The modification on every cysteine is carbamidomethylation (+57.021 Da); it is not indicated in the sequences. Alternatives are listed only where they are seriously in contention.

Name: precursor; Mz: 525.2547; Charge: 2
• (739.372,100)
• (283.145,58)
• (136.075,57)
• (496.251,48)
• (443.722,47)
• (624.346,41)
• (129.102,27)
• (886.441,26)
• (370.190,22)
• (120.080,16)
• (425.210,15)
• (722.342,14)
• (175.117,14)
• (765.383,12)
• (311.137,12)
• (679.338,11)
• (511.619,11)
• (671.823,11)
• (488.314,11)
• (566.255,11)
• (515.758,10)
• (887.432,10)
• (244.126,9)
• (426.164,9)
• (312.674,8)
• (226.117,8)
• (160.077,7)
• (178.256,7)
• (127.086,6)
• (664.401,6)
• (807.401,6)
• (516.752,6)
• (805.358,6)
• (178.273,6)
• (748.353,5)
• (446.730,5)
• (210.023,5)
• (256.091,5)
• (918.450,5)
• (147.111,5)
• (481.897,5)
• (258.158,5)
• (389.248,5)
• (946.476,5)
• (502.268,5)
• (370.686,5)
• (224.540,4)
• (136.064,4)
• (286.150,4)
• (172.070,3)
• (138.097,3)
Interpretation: YFDKASYR
Confidence: firm, 99%
Close rivals: none
Share of listed intensity explained: 67% | Backbone bonds with an ion: 6 of 7 | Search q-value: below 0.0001
Annotation: y6 (739.37) | a2 (283.15) | imm(Y) (136.08) | y4 (496.25) | y7²⁺ (443.72) | y5 (624.35) | y7 (886.44) | y6²⁺ (370.19) | imm(F) (120.08) | y3 (425.21) | y6-NH3 (722.34) | y1 (175.12) | b2 (311.14) | internal DK (244.13) | b3 (426.16) | y5²⁺ (312.67) | precursor-NH3²⁺ (516.75)

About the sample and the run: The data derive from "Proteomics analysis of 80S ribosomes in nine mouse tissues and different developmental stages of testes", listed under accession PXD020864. Source species: Mus musculus. Sample details: material: kidney; time: adult; extract: 80S ribosome (monosome) proteins. Proteins were proteolysed with trypsin. Tandem mass spectra were obtained on Orbitrap Fusion Lumos by means of HCD fragmentation.